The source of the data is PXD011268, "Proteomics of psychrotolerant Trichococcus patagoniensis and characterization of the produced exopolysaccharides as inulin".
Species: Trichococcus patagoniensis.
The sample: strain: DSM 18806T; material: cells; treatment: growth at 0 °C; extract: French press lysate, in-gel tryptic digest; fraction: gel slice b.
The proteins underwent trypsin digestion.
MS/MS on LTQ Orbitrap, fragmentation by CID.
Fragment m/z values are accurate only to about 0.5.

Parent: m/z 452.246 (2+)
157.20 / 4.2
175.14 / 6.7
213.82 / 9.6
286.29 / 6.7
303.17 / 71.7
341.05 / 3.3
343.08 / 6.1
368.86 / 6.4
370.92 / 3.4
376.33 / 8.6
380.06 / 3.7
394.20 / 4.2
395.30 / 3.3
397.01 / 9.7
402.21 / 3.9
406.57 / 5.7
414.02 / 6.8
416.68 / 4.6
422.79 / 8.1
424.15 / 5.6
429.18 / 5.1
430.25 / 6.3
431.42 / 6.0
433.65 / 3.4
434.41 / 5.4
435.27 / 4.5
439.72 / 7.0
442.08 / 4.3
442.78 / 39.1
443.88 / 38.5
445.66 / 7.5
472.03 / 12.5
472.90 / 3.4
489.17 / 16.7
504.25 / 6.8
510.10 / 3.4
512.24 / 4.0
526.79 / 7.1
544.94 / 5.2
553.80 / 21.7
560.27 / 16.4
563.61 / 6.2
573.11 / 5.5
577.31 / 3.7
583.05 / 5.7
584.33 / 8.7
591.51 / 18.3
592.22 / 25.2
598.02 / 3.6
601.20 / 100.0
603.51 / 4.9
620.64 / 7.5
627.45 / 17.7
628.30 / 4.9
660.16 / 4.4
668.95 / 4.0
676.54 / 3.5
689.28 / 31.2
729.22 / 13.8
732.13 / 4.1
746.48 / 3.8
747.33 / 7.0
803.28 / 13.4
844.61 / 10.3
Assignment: RALMEQR, high
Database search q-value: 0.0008; From protein: Translation initiation factor IF-2 (infB, A0A2T5IKA0); Protein's organism: Trichococcus patagoniensis; Neutral mass: 902.477 Da; Order not fixed by the main ion series: A2-L3
Assignments: 175.14 [y1]; 303.17 [y2]; 341.05 [b3]; 442.78 [precursor-H2O^2]; 472.03 [b4]; 472.90 [b4 isotope]; 584.33 [b5-NH3]; 601.20 [b5]; 729.22 [b6]; 747.33 [y6]